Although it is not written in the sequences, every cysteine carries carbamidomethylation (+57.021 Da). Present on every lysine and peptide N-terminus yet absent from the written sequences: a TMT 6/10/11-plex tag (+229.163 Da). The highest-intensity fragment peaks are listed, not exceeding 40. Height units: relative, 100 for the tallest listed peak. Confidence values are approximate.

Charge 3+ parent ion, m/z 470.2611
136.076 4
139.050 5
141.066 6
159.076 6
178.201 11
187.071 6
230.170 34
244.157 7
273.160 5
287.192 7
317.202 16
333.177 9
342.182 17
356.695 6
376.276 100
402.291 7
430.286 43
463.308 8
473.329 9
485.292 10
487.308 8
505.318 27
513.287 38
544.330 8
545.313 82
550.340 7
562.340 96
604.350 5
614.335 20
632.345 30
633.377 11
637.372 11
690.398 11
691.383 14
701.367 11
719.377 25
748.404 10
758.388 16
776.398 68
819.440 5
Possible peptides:
  SLDSSGAGEK (very high, 99%)
Molecular formula: C53[13C]8H103N13[15N]2O22
Taxon: Mus musculus
Observed mass: 1407.761 Da
Order taken from the database: none
Matched peaks: 159.076 is internal GE-CO, 187.071 is internal GE, 230.170 is tag ion, 244.157 is y2-H2O^2+, 273.160 is y3-NH3^2+, 317.202 is b1, 376.276 is y1, 402.291 is a2, 430.286 is b2, 487.308 is y2-H2O, 505.318 is y2, 544.330 is y3-H2O, 545.313 is b3, 562.340 is y3, 604.350 is a4, 614.335 is b4-H2O, 632.345 is b4, 633.377 is y4, 690.398 is y5, 691.383 is a5, 701.367 is b5-H2O, 719.377 is b5, 748.404 is a6, 758.388 is b6-H2O, 776.398 is b6

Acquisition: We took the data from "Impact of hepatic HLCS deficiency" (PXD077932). The sample originates from Mus musculus. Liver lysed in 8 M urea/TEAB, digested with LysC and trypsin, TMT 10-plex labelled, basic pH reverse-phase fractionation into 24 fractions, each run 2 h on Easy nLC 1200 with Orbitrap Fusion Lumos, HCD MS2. Sample details: run type: fraction series; material: liver; genotype: Hlcs floxed; time: 24 h fasted; tmt mix: eGFP-injected control and iCre-injected Hlcs liver knockout; fraction: 15. The enzyme used for digestion was trypsin. Instrument: Orbitrap Fusion Lumos; fragmentation: HCD.